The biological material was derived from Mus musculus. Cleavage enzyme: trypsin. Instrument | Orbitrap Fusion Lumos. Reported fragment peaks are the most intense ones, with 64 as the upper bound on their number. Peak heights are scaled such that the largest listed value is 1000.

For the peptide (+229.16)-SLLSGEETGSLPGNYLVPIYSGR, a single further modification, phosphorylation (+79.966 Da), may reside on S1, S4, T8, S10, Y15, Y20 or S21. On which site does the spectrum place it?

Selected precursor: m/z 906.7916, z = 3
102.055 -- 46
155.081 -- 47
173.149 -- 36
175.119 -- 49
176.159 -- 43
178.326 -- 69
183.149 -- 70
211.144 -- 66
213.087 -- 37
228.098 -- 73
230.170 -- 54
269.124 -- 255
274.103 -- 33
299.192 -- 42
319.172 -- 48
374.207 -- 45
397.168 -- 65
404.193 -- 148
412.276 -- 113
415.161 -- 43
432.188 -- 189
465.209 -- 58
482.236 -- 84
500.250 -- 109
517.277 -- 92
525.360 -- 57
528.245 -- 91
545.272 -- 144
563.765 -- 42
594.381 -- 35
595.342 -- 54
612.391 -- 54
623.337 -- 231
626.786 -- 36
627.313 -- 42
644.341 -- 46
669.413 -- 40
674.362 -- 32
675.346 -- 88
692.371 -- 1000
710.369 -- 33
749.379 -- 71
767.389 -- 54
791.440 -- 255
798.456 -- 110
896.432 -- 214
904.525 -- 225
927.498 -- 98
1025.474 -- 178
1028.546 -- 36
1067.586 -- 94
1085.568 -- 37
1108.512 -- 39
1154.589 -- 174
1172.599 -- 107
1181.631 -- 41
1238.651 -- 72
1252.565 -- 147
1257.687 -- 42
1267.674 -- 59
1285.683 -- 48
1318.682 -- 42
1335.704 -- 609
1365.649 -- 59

For b1 at 397.168 and b3 at 623.337, S1 gives a match and placement on S4 gives none. Looking at b3 at 623.337, b6 at 896.432 and b7 at 1025.474, the match is with S1, not with T8. S1 fits b3 at 623.337, b6 at 896.432 and b7 at 1025.474; the alternative, S10, fails to. Position of the modification: S1. Written out: (+229.16)-S(+79.97)LLSGEETGSLPGNYLVPIYSGR.

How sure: confident, 99%
Annotation:
102.055 immonium E
155.081 internal PG
175.119 y1
183.149 internal LP-CO
211.144 internal LP
230.170 whole tag
269.124 internal PGN
274.103 internal SGE
319.172 y3
374.207 internal PIY
397.168 b1
412.276 b2-H3PO4
432.188 internal PGNY
465.209 y4-NH3
482.236 y4
525.360 b3-H3PO4
545.272 internal PGNYL
595.342 a3
612.391 b4-H3PO4
623.337 b3
644.341 internal PGNYLV
669.413 b5-H3PO4
674.362 y6-H2O
675.346 y6-NH3
692.371 y6
710.369 b4
749.379 b5-H2O
767.389 b5
791.440 y7
798.456 b6-H3PO4
896.432 b6
904.525 y8
927.498 b7-H3PO4
1025.474 b7
1028.546 b8-H3PO4
1067.586 y9
1085.568 b9-H3PO4
1108.512 b8-H2O
1172.599 b10-H3PO4
1181.631 y10
1238.651 y11
1252.565 b10-H2O
1285.683 b11-H3PO4
1318.682 y12-NH3
1335.704 y12
1365.649 b11-H2O